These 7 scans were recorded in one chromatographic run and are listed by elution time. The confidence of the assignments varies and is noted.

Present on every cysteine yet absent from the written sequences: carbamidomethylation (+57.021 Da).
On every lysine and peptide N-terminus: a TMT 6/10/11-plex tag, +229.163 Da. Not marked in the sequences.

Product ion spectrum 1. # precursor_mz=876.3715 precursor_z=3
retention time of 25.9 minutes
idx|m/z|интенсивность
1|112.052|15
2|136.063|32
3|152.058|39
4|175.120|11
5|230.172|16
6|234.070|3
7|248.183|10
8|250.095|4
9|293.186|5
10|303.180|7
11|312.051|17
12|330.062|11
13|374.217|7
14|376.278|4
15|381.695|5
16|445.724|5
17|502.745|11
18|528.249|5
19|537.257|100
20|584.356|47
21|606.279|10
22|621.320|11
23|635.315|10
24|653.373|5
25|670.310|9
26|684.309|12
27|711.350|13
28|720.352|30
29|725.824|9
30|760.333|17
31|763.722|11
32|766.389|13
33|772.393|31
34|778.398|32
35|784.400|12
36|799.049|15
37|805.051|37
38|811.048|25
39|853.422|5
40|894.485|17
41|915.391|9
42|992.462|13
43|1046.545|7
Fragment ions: {"y1": 175.120, "whole tag": 230.172, "y2": 303.180, "y3": 374.217, "b4^2+": 381.695, "b5^2+": 445.724, "b6^2+": 502.745, "b7-98^2+": 537.257, "y5": 584.356, "b3": 606.279, "b9-98^2+": 635.315, "y6-98": 653.373, "b9^2+": 684.309, "b10-18^2+": 725.824, "y9-98": 894.485, "y9": 992.462}
Top candidate: CTDRQNS[+79.9663]PVTS[+79.9663]PGSS[+79.9663]PLAQR [65%] or CTDRQNS[+79.9663]PVT[+79.9663]SPGSS[+79.9663]PLAQR [30%]

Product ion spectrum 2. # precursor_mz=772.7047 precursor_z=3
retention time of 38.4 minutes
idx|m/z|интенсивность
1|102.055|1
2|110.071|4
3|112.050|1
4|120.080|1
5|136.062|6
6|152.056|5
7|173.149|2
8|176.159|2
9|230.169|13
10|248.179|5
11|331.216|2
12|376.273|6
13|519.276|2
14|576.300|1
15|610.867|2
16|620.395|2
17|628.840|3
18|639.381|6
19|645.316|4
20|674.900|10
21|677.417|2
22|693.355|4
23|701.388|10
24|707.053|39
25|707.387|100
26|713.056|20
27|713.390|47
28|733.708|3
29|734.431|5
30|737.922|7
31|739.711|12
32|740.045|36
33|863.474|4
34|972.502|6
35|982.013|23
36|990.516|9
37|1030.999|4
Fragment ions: {"immonium E": 102.055, "immonium F": 120.080, "whole tag": 230.169, "b1": 331.216, "y1": 376.273, "b3": 519.276, "b4": 576.300, "y7^2+": 610.867, "y3": 620.395, "y8^2+": 639.381, "b5-98": 645.316, "y9^2+": 674.900, "y4": 677.417, "y5": 734.431, "y11-98^2+": 737.922, "precursor-98^3+": 739.711, "precursor-98^3+ isotope": 740.045, "y6": 863.474}
Top candidate: TGMGS[+79.9663]GS[+79.9663]AGKEGGPFK at M+1 [99%]

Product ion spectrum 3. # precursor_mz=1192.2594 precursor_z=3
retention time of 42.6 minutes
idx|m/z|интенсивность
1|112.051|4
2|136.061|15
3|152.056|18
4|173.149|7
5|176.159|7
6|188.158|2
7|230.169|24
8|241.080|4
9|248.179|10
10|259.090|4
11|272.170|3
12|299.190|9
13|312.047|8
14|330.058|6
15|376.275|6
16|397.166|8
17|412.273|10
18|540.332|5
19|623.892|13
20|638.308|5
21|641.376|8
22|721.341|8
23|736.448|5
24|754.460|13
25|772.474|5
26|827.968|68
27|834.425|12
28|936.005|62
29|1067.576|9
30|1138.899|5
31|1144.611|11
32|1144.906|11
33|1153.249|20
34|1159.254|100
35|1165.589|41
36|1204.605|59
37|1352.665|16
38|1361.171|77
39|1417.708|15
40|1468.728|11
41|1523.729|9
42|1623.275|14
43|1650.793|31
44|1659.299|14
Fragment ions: {"whole tag": 230.169, "b1": 397.166, "b2-98": 412.273, "b3-98": 540.332, "y9^2+": 623.892, "b3": 638.308, "b4-98": 641.376, "b4-18": 721.341, "b5-98": 754.460, "y12^2+": 827.968, "b5-18": 834.425, "y14^2+": 936.005, "b8-98": 1067.576, "y19^2+": 1204.605, "y22-17^2+": 1352.665, "y22^2+": 1361.171, "y23^2+": 1417.708}
Top candidate: S[+79.9663]LQTLPTDSSTFDTDTFCPPRPKPVAR at M+2 [90%]

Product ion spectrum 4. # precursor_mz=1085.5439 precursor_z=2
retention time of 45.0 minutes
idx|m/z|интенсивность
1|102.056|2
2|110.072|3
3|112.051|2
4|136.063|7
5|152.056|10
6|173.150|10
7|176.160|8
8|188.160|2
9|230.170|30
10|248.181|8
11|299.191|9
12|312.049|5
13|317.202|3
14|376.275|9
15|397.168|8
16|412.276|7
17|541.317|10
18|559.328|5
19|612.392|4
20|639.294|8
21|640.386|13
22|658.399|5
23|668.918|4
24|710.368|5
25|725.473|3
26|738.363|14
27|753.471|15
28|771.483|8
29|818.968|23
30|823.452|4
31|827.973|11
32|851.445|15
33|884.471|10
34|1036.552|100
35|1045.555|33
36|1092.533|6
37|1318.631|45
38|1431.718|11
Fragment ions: {"immonium E": 102.056, "whole tag": 230.170, "b1": 397.168, "b2-98": 412.276, "b3-98": 541.317, "b3": 639.294, "b4-98": 640.386, "b8-98^2+": 668.918, "a4": 710.368, "b4": 738.363, "b5-98": 753.471, "b11-98^2+": 818.968, "a5": 823.452, "b5": 851.445, "internal-PEKAND": 884.471, "y8": 1092.533, "y10": 1318.631, "y11": 1431.718}
Top candidate: S[+79.9663]LEVIPEKANDETGE at M+1 [99%]

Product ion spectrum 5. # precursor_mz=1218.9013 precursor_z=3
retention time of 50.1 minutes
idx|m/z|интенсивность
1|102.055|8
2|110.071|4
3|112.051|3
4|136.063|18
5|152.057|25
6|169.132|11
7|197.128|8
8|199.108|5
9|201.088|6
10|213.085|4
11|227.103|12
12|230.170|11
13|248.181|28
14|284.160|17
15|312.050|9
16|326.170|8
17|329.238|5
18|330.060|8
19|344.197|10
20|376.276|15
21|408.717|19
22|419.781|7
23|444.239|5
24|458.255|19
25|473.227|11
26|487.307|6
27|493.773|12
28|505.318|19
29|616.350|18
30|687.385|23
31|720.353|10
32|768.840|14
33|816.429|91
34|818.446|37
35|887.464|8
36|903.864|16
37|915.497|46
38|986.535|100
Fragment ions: nothing assigned
Top candidate: unknown

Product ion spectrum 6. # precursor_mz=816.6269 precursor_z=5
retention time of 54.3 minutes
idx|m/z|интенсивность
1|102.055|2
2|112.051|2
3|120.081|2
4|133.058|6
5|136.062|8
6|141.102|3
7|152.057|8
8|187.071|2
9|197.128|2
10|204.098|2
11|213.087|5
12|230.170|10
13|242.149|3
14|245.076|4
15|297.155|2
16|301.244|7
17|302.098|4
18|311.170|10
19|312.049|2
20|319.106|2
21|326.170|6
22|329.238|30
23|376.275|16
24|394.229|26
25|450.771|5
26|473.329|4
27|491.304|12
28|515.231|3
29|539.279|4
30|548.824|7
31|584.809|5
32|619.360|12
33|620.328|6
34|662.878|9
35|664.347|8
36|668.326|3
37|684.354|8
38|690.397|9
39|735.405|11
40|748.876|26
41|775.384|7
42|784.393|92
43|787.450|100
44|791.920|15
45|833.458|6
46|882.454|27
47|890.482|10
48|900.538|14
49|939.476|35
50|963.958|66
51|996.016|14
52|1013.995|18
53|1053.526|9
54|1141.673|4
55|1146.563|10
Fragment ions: {"immonium E": 102.055, "internal-EG": 187.071, "internal-PV": 197.128, "whole tag": 230.170, "internal-IQ": 242.149, "internal-DE": 245.076, "internal-PQA": 297.155, "a1": 301.244, "internal-DEG": 302.098, "internal-PVN": 311.170, "internal-TGC": 319.106, "b1": 329.238, "y1": 376.275, "y5^2+": 394.229, "y6^2+": 450.771, "y2": 491.304, "internal-PVNID": 539.279, "b8^2+": 584.809, "y3": 619.360, "b9^2+": 620.328, "internal-PVNIDE": 668.326, "b10^2+": 684.354, "y4": 690.397, "b12-98^2+": 735.405, "b11^2+": 748.876, "b12-18^2+": 775.384, "b12^2+": 784.393, "y5": 787.450, "b14-98^2+": 833.458, "b14^2+": 882.454, "b15-98^2+": 890.482, "y6": 900.538, "b15^2+": 939.476, "b16^2+": 996.016, "b17^2+": 1053.526, "y8": 1141.673, "b19^2+": 1146.563}
Top candidate: VPPPRS[+79.9663]PQAQEAPVNIDEGLTGCTIQLLPAQDK at M+1 [95%]

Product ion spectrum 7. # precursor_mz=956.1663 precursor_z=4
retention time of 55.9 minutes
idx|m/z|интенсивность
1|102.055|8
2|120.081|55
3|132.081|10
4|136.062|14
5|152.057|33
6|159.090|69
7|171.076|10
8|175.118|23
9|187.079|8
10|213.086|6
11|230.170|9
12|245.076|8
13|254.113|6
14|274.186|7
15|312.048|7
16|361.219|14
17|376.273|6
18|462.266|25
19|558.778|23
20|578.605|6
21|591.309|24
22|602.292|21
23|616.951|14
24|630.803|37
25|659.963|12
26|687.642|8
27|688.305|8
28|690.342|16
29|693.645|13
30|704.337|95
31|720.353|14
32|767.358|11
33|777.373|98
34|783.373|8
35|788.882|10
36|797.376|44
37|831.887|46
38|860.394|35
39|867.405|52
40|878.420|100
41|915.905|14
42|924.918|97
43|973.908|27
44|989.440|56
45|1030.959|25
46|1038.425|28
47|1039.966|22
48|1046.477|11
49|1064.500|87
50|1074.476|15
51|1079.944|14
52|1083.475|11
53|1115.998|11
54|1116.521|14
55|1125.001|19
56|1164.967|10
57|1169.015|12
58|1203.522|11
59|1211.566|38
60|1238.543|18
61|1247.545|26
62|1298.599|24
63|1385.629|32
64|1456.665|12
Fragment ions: {"immonium E": 102.055, "immonium F": 120.081, "immonium W": 159.090, "y1": 175.118, "whole tag": 230.170, "internal-DE": 245.076, "y2": 274.186, "y3": 361.219, "y4": 462.266, "b8^2+": 558.778, "y5": 591.309, "b9^2+": 602.292, "b10^2+": 630.803, "b11^2+": 704.337, "y6": 720.353, "y7": 777.373, "b12^2+": 797.376, "b13-98^2+": 831.887, "b14-98^2+": 867.405, "y8": 878.420, "b15-98^2+": 924.918, "b15^2+": 973.908, "b16-98^2+": 989.440, "y19^2+": 1030.959, "b16^2+": 1038.425, "b17-98^2+": 1039.966, "y9": 1064.500, "b17-18^2+": 1079.944, "b18-98^2+": 1083.475, "y10": 1211.566, "y11": 1298.599, "y12": 1385.629, "y13": 1456.665}
Top candidate: AREEASNESGFWS[+79.9663]ADETSTASSFWTGEETSVR at M+1 [99%]

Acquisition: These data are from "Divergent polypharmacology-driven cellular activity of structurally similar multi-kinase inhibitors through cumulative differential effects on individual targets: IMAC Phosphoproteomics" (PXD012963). The sample is from Homo sapiens. Protease used: trypsin. Acquisition was done on Q Exactive.